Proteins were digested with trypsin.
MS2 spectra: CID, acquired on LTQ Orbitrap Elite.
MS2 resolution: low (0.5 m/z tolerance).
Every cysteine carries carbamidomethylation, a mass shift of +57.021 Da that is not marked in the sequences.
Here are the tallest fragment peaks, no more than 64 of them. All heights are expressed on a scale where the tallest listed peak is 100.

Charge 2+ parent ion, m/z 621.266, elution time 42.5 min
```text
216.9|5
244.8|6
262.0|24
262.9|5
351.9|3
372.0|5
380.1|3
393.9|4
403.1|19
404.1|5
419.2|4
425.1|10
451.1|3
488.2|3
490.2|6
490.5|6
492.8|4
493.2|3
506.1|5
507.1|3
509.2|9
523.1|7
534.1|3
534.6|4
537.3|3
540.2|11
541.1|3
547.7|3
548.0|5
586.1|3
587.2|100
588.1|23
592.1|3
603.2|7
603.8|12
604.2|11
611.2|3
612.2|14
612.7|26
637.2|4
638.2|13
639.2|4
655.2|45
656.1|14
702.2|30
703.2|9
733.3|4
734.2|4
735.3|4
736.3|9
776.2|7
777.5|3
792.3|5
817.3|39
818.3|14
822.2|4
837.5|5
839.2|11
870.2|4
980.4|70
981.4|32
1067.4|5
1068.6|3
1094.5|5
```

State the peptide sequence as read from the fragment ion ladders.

The neutral mass of the precursor (m/z 621.266, 2+) is 1240.517 Da.

Beginning at water plus a proton (19.018), read the y ions from the C-terminus:
y? 403.1: +384.1 = an unread stretch
y? 490.2: +87.1 = S
y? 587.2: +97.0 = P
y? 702.2: +115.0 = D
y? 817.3: +115.1 = D
y? 980.4: +163.1 = Y
y? 1094.5: +114.1 = N
From the last y ion up to MH+: 147.0 = F

b-ion series, N-terminus onward, starting at 1.007 (a proton):
b2 262.0: +261.0 = possibly C(+57.02) + T, or F + N, or M(+15.99) + N
b3 425.1: +163.1 = Y
b4 540.2: +115.1 = D
b5 655.2: +115.0 = D
b7 839.2: +184.0 = possibly A + L/I, or P + S
b9 1067.4: +228.2 = possibly D + L/I, or E + V, or M + P, or N + N
Gap between the last b ion and the whole peptide (MH+, less water): 156.1 = R

These singly charged ions give only part of the sequence: FNYDDPS<228.2>R.

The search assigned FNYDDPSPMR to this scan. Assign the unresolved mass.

PM accounts for the 228.2 gap (calc. 228.093).
Calculated mass 1240.518 Da; observed 1240.517 Da.

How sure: 0.99
Ion assignments: 587.2 = y5, 980.4 = y8, 655.2 = b5, 817.3 = y7, 981.4 = y8 isotope, 702.2 = y6, 262.0 = b2, 588.1 = y5 isotope, 403.1 = y3, 612.2 = precursor-H2O^2+, 656.1 = b5 isotope, 818.3 = y7 isotope, 638.2 = b5-NH3, 839.2 = b7, 540.2 = b4, 425.1 = b3, 703.2 = y6 isotope, 523.1 = b4-NH3, 490.2 = y4, 1094.5 = y9, 1067.4 = b9, 404.1 = y3 isotope, 822.2 = b7-NH3, 639.2 = b5-NH3 isotope, 637.2 = b5-H2O, 735.3 = b6-NH3, 547.7 = y9^2+, 1068.6 = b9 isotope, 541.1 = b4 isotope